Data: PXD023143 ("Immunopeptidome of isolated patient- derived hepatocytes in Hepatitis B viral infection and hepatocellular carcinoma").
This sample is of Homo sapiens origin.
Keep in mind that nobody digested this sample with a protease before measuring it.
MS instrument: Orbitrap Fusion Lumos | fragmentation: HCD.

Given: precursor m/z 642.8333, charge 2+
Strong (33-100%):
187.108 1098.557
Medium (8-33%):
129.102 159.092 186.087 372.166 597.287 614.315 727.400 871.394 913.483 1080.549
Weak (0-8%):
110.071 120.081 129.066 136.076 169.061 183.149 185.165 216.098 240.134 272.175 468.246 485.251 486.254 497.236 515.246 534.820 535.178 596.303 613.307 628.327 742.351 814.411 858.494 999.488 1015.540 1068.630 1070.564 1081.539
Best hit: GQWLQEEKVPA 0.99
Mods: none | Elemental formula: C58H89N15O18 | Monoisotopic mass: 1283.6510 Da | Mass error: +0.8 ppm | Bond coverage: 8 of 10 | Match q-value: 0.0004 | Source protein: Carbamoyl-phosphate synthase [ammonia], mitochondrial (CPS1, P31327)
Annotated peaks:
| m/z | ion |
|---|---|
| 159.092 | Imm-W |
| 169.061 | b2-NH3 |
| 186.087 | b2 |
| 187.108 | y2 |
| 372.166 | b3 |
| 485.251 | b4 |
| 486.254 | int(EEKV) |
| 515.246 | int(QEEK) |
| 613.307 | b5 |
| 742.351 | b6 |
| 871.394 | b7 |
| 999.488 | b8 |
| 1070.564 | a9 |
| 1080.549 | b9-H2O |
| 1081.539 | b9-NH3 |
| 1098.557 | b9 |